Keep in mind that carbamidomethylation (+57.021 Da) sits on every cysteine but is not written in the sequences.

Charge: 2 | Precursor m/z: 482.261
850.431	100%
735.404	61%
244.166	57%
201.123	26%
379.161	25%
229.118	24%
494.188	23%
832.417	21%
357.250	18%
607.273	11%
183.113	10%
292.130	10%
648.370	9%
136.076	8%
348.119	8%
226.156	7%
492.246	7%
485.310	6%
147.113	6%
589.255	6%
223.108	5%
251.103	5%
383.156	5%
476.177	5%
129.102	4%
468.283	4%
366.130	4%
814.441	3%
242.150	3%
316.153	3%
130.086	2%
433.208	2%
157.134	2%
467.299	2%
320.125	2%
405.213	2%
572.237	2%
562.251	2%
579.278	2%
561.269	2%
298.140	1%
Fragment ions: 129.102 y1-H2O, 130.086 y1-NH3, 136.076 Y immonium, 147.113 y1, 201.123 a2, 223.108 internal SY-CO, 226.156 y2-H2O, 229.118 b2, 242.150 internal QL, 244.166 y2, 251.103 internal SY, 292.130 internal YQ, 298.140 b3-H2O, 316.153 b3, 348.119 internal DSY-H2O, 357.250 y3, 366.130 internal DSY, 379.161 internal SYQ, 405.213 internal YQL, 467.299 y4-H2O, 468.283 y4-NH3, 485.310 y4, 492.246 internal SYQL, 494.188 internal DSYQ, 579.278 a5, 607.273 b5, 648.370 y5, 735.404 y6, 832.417 y7-H2O, 850.431 y7
Sequence: IDSYQLPK (0.99)
Chemical formula: C44H70N10O14 | Explained intensity: 92% | Backbone bonds with an ion: 7 of 7 | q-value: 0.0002 | Protein: Ubiquinone biosynthesis monooxygenase COQ6, mitochondrial (LOC113499099, A0A7E5W401) | Organism: Trichoplusia ni | Observed mass: 962.507 Da | Residues the ladder does not order: none

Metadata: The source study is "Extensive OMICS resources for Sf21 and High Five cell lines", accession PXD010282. Organisms in this study: Spodoptera frugiperda and Trichoplusia ni. Experimental condition: strain: High Five; material: cells; extract: tryptic peptides, high pH reversed-phase prefractionated; method: MaxQuant Andromeda peak list, HCD FTMS. Proteins were proteolysed with trypsin. Note that fragments of known charge are reported as if singly charged.